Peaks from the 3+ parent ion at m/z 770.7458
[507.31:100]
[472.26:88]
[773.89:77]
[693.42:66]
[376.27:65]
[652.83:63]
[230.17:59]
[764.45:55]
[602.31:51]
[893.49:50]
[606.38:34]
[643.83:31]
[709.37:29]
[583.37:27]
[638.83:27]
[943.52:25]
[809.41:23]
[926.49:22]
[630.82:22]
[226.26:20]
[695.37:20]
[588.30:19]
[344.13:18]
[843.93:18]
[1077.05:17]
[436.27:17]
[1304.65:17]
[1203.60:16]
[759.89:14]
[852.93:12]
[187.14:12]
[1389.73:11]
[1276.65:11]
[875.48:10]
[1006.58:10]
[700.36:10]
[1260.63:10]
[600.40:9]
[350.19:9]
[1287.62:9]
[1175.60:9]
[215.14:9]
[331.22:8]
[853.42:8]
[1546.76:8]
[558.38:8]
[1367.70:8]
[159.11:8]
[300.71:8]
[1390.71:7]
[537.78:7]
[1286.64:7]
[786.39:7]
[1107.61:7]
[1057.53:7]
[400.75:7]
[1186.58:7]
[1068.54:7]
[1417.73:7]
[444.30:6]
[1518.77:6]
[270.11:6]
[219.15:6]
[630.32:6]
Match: (+229.16)-TIRPMDMETIEASVMK(+229.16)
Conf.: secure, 99%
Next best: n/a
Modified residues: a TMT 6/10/11-plex tag on the N-terminus and a TMT 6/10/11-plex tag on K16; Elemental formula: C93[13C]8H174N22[15N]2O30S3; Error: -1.9 ppm; Matched intensity: 82%; Backbone bonds with an ion: 13 of 15; Source protein: Pyruvate dehydrogenase E1 component subunit beta, mitochondrial (PDHB, P11177); Position in protein: 270-285; Observed mass: 2309.216 Da; Residues whose order the peaks leave open: P4-D6
Fragment assignments:
[507.31:100] (y2)
[472.26:88] (b6^2+)
[773.89:77] (b11^2+)
[693.42:66] (y4)
[376.27:65] (y1)
[652.83:63] (b9^2+)
[230.17:59] (tag ion)
[764.45:55] (y5)
[602.31:51] (b8^2+)
[893.49:50] (y6)
[606.38:34] (y3)
[643.83:31] (b9-H2O^2+)
[709.37:29] (b10^2+)
[583.37:27] (b3-NH3)
[638.83:27] (none)
[943.52:25] (b6)
[809.41:23] (b12^2+)
[926.49:22] (b6-NH3)
[630.82:22] (none)
[226.26:20] (none)
[695.37:20] (none)
[588.30:19] (none)
[344.13:18] (internal PMD)
[843.93:18] (b13-H2O^2+)
[1077.05:17] (none)
[436.27:17] (none)
[1304.65:17] (b9)
[1203.60:16] (b8)
[759.89:14] (none)
[852.93:12] (b13^2+)
[187.14:12] (internal TI-CO)
[1389.73:11] (a10)
[1276.65:11] (a9)
[875.48:10] (y6-H2O)
[1006.58:10] (y7)
[700.36:10] (b10-H2O^2+)
[1260.63:10] (none)
[600.40:9] (b3)
[350.19:9] (none)
[1287.62:9] (b9-NH3)
[1175.60:9] (a8)
[215.14:9] (internal TI)
[331.22:8] (b1)
[853.42:8] (none)
[1546.76:8] (b11)
[558.38:8] (none)
[1367.70:8] (y10)
[159.11:8] (none)
[300.71:8] (b3^2+)
[1390.71:7] (none)
[537.78:7] (b7^2+)
[1286.64:7] (b9-H2O)
[786.39:7] (none)
[1107.61:7] (y8)
[1057.53:7] (b7-NH3)
[400.75:7] (none)
[1186.58:7] (b8-NH3)
[1068.54:7] (none)
[1417.73:7] (b10)
[444.30:6] (b2)
[1518.77:6] (a11)
[270.11:6] (none)
[219.15:6] (none)
[630.32:6] (none)

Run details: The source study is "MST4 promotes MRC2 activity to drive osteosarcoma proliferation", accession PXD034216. Taxonomy: Homo sapiens. Sample conditions: strain: SaOS-2; material: osteosarcoma cells; tmt mix: MST4 overexpression and empty vector control, three replicates each. The protein sample was treated with trypsin for digestion. The spectra come from Orbitrap Fusion, and fragmentation was by HCD.